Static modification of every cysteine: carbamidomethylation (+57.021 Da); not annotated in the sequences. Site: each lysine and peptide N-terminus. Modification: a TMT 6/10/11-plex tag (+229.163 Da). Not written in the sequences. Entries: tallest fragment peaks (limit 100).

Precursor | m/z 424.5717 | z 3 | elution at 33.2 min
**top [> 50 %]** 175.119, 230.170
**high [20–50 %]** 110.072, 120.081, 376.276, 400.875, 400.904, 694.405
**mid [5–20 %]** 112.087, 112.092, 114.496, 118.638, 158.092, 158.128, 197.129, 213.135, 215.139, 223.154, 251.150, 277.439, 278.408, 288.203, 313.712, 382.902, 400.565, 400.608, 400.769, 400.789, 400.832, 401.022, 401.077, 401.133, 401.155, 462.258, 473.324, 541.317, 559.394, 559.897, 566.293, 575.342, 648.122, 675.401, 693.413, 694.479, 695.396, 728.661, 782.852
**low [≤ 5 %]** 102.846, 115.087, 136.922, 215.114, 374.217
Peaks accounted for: no assignments
Peptide: no peptide assigned
Observed mass: 1270.693 Da

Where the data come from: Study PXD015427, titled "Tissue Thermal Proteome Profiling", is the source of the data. Sample source (organism): Rattus norvegicus. The protein sample was treated with trypsin for digestion. MS2 spectra: HCD, acquired on Q Exactive.